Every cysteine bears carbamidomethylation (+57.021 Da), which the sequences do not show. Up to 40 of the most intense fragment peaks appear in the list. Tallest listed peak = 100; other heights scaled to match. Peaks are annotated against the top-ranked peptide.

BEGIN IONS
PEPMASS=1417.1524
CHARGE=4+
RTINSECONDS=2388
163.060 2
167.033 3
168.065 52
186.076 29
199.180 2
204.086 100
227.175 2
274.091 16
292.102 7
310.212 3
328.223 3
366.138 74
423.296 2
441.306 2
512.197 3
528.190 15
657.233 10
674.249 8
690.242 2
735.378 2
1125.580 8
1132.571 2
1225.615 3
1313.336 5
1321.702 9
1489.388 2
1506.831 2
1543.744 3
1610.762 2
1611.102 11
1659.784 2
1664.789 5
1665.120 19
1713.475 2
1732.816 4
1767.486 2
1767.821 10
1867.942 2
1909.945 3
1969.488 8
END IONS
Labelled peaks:
735.378	y6
1125.580	y10
1321.702	y12 +PV
1506.831	y14 +GK
1132.571	y20 2+
1225.615	y22 2+ +SV
227.175	b2 +II
328.223	b3 +T
441.306	b4 +I
310.212	b3-H2O
423.296	b4-H2O
199.180	a2
168.065	HexNAc-2H2O oxonium
186.076	HexNAc-H2O oxonium
204.086	HexNAc oxonium
366.138	HexHexNAc oxonium
512.197	HexHexNAcFuc oxonium
528.190	Hex2HexNAc oxonium
1313.336	Y1 3+
1867.942	Y0 2+
1969.488	Y1 2+
ID: IITILEEEMNVSVCGLYTYGKPVPGHVTVSICR with an N-glycan of about 1931 Da, composition not settled
Certainty: 0.90
Measured neutral mass: 5664.580 Da

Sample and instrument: Conditions of this sample: material: plasma. Digestion: trypsin. Fragmentation technique: HCD.